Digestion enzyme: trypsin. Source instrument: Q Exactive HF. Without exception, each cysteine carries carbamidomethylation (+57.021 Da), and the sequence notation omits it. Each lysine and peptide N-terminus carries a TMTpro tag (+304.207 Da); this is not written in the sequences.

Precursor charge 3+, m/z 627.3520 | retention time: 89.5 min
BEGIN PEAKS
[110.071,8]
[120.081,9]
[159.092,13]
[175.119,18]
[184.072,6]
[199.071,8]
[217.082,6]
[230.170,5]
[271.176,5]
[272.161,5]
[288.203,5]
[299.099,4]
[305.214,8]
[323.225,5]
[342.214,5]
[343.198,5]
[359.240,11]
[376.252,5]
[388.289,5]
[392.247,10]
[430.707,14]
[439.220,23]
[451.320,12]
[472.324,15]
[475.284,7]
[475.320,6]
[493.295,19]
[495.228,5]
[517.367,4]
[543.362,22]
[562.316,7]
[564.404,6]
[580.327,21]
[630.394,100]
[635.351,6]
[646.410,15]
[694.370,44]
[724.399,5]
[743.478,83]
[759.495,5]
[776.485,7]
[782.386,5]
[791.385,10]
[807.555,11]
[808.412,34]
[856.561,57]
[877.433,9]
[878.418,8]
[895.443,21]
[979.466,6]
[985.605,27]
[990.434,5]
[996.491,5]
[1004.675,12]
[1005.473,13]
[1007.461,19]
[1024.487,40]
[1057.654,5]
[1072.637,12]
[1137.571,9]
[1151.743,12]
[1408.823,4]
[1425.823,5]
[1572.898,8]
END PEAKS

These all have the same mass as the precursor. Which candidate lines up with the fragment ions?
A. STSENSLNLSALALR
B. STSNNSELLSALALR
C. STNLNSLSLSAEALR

Candidate B, STSNNSELLSALALR. Looking at matched b and y ions, we get 13 for A, 18 for B and 6 for C.

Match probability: 99%
Explained peaks: y1 at 175.119 | internal SE-H2O at 199.071 | internal SE at 217.082 | y2-NH3 at 271.176 | internal LSA at 272.161 | y2 at 288.203 | cleaved tag at 305.214 | y3-NH3 at 342.214 | internal SALA at 343.198 | y3 at 359.240 | b1 at 392.247 | y4 at 472.324 | b2-H2O at 475.284 | b2 at 493.295 | y5 at 543.362 | b3-H2O at 562.316 | b3 at 580.327 | y6 at 630.394 | b4 at 694.370 | y7 at 743.478 | b5-NH3 at 791.385 | b5 at 808.412 | y8 at 856.561 | b6-H2O at 877.433 | b6-NH3 at 878.418 | b6 at 895.443 | y9 at 985.605 | a7 at 996.491 | b7-NH3 at 1007.461 | b7 at 1024.487 | y10 at 1072.637 | b8 at 1137.571